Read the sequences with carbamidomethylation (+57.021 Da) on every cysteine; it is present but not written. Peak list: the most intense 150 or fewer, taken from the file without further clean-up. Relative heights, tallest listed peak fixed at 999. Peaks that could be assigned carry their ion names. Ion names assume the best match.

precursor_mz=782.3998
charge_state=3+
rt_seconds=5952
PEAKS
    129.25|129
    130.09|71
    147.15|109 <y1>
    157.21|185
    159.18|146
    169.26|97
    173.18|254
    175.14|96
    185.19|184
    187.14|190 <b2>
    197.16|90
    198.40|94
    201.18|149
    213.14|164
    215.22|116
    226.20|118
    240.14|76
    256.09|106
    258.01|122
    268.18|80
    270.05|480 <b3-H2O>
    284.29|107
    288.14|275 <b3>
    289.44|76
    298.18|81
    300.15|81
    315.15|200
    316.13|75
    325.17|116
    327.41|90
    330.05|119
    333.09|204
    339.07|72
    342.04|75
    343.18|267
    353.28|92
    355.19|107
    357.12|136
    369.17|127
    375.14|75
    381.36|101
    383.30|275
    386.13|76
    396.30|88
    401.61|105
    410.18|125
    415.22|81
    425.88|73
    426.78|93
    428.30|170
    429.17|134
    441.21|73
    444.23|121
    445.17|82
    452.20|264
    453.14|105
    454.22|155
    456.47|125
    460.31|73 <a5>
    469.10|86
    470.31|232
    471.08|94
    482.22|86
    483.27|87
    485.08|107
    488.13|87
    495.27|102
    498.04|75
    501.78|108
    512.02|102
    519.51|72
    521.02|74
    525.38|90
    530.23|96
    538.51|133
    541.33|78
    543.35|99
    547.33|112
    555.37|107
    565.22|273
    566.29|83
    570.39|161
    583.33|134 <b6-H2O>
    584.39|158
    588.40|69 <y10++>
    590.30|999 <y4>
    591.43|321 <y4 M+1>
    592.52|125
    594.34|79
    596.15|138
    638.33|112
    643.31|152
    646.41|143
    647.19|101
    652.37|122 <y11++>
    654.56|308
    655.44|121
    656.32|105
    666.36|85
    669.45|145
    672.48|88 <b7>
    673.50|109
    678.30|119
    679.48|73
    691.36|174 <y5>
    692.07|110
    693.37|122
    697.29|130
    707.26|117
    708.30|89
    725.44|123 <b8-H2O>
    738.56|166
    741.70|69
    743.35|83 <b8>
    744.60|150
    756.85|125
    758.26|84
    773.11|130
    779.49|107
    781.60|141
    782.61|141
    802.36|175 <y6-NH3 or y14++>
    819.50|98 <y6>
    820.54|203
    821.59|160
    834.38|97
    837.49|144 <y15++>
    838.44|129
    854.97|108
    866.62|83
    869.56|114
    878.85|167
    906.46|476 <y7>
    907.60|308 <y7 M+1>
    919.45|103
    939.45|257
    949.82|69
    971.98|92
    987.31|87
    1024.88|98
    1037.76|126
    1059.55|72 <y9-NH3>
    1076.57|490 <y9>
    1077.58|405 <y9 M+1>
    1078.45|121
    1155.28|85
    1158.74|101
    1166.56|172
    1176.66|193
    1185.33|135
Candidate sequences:
* DATLSIAAIGEQVGLSQTPCWK	confident
Modified residues: only the fixed ones
Chemical formula: C102H165N27O34S
Calculated mass: 2344.1733 Da
Error: +1.8 ppm
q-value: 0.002
From protein: Transcriptional regulator (BK022_20520, A0A1S1P245)
Location: 15-36
Organism: Methylorubrum extorquens
Measured neutral mass: 2344.178 Da
Residues the ladder does not order: D1-A2, L4-A7, I9-E11, G14-L15, P19-W21

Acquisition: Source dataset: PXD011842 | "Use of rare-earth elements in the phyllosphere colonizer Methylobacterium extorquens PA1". Taxonomy: Methylorubrum extorquens PA1. Experimental condition: strain: PA1; material: bacterial cells. Digestion was done with trypsin. Instrument: Orbitrap Fusion, HCD. The fragment scans are low resolution (about ±0.5 m/z).